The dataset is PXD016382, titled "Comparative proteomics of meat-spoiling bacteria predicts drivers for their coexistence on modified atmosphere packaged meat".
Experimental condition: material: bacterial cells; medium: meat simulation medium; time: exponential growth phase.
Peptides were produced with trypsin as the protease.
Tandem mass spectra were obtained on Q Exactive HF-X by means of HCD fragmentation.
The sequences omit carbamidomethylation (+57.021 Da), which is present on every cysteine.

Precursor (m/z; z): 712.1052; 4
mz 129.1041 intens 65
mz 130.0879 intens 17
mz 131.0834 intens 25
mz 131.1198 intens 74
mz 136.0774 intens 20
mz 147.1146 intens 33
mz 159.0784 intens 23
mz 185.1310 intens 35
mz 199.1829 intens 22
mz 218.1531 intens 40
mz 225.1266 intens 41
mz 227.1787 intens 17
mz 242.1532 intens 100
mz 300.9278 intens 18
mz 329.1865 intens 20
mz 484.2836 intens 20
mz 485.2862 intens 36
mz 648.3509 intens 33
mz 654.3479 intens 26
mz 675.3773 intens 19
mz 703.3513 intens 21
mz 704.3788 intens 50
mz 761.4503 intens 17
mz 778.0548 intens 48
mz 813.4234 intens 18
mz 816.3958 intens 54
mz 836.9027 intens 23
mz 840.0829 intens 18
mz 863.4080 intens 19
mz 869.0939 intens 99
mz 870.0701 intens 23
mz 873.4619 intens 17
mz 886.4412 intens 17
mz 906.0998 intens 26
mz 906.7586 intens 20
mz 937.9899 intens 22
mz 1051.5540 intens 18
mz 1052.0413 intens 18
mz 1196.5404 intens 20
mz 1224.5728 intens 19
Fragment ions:
b2: 242.1532
y1-H2O: 129.1041
b2-NH3: 225.1266
y2: 218.1531
y1: 147.1146
y16^2: 937.9899
b3: 329.1865
y6: 675.3773
y18^2: 1051.5540
y1-NH3: 130.0879
y15^2: 873.4619
Leading candidate: LQSADNDNLEEAKKDQEELTNLEAK
Confidence: 90%
PTMs: none
Elemental formula: C117H193N33O49
Protein: 3D domain-containing protein (RAK27_02780, A0AAW9JVB1)
Taxon: Carnobacterium maltaromaticum
Measured neutral mass: 2844.392 Da
Order not fixed by the main ion series: L1-Q2, A4-D7, N8-L9, E11-L19, T20-E23